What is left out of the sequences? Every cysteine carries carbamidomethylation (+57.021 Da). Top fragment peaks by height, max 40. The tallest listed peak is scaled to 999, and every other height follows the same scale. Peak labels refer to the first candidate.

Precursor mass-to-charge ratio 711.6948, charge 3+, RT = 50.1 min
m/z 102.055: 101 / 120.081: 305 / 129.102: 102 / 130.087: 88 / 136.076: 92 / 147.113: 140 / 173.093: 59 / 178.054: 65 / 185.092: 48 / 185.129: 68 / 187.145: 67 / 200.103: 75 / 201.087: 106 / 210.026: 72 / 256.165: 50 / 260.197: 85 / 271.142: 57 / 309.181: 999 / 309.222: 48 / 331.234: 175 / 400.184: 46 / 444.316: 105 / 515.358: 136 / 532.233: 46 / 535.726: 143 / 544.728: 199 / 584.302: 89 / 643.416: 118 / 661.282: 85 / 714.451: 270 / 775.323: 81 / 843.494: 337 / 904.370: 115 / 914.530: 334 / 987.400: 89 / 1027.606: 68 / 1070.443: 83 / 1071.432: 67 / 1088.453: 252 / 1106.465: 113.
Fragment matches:
147.113,y1
260.197,y2
331.234,y3
444.316,y4
515.358,y5
643.416,y6
714.451,y7
843.494,y8
914.530,y9
1027.606,y10
661.282,b5
775.323,b6
904.370,b7
1106.465,b9
129.102,y1-18
130.087,y1-17
987.400,b8-18
1088.453,b9-18
544.728,b9-18^2
173.093,AE-28 internal
185.129,LA internal
200.103,AQ internal
201.087,AE internal
256.165,ALA internal
271.142,AQA internal
400.184,AEAQ internal
102.055,E immonium
136.076,Y immonium
Peptide matches:
#1 (pyro)-QEYKENETTLAEAQALAIK	99%
Modifications: cyclisation to pyroglutamate on the N-terminus
Molecular formula: C93H149N23O34
Theoretical neutral mass: 2132.0637 Da
Mass error: -0.5 ppm
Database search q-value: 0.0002
Residues whose order the peaks leave open: Q1-E5

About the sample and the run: The digestion used trypsin. Fragmentation: HCD; instrument: Q Exactive.